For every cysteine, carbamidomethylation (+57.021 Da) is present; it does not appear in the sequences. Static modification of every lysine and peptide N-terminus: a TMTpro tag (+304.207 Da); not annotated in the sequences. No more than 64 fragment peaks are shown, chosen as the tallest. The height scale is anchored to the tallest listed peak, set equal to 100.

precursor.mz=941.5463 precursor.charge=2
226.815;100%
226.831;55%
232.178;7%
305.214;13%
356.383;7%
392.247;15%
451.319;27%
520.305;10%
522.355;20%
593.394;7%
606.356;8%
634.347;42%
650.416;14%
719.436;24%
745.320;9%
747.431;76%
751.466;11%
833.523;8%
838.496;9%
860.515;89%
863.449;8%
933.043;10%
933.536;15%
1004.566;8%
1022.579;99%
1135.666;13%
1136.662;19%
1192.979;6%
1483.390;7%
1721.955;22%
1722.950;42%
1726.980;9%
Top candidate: SQNIIPSSTGAAK
How sure: firm, 99%
Mods: only the fixed ones
Chemical formula: C69[13C]14H142N18[15N]4O26
Calculated monoisotopic mass: 1881.0817 Da
Error: -1.9 ppm
Explained intensity: 64%
Bonds covered: 11 of 12
Specificity: one end was not made by the enzyme
Stretches of unproven order: P6-S7
What each peak is:
| m/z | ion |
|---|---|
| 1022.58 | y8 |
| 860.52 | b5 |
| 747.43 | b4 |
| 634.35 | b3 |
| 451.32 | y1 |
| 719.44 | a4 |
| 522.36 | y2 |
| 1136.66 | y9 isotope |
| 392.25 | b1 |
| 650.42 | y4 |
| 305.21 | intact tag |
| 1135.67 | y9 |
| 751.47 | y5 |
| 933.04 | prec-NH3²⁺ |
| 520.31 | b2 |
| 838.50 | y6 |
| 1004.57 | y8-H2O |
| 606.36 | a3 |
| 593.39 | y3 |

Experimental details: The digest was prepared with trypsin. Measurements were performed with Orbitrap Fusion Lumos as the instrument.